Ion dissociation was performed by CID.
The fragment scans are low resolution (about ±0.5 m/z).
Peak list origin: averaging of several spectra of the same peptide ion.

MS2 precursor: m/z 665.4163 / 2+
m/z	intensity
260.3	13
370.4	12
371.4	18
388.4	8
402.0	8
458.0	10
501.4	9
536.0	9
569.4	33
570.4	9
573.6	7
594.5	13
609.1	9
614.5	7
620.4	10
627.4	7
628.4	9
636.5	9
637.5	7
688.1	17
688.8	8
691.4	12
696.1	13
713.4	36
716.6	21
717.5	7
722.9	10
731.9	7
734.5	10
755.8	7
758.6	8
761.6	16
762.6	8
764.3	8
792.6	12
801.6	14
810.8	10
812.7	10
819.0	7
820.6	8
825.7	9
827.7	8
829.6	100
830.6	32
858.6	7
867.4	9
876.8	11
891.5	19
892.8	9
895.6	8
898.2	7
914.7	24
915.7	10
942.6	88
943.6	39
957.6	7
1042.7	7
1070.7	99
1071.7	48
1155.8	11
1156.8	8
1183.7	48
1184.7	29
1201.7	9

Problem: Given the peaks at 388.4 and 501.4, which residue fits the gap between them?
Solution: A residue mass of 113.1, that of leucine or isoleucine (L/I), matches the observed gap of 113.0.

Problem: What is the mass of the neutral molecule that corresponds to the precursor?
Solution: Applying (m/z − 1.00728) × 2 yields 1328.818 Da.

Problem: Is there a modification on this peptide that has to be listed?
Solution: No modifications to list.

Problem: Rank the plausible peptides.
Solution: LALRDFLIQLK
Est. probability: 99%
Lower-ranked matches: n/a

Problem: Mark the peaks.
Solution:
mz,ion
260.3,y2
388.4,y3
501.4,y4
614.5,y5
761.6,y6
573.6,y9(2+)
609.1,y10(2+)
569.4,b5
716.6,b6
829.6,b7
942.6,b8
1070.7,b9
536.0,b9(2+)
1183.7,b10
370.4,y3-H2O
371.4,y3-NH3
858.6,y7-H2O
801.6,a7
914.7,a8
1042.7,a9
1155.8,a10
570.4,b5+i
717.5,b6+i
762.6,y6+i
830.6,b7+i
943.6,b8+i
1071.7,b9+i
1184.7,b10+i

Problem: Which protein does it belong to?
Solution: Exportin-1 (xpo1, P14068), residues 1019 to 1029.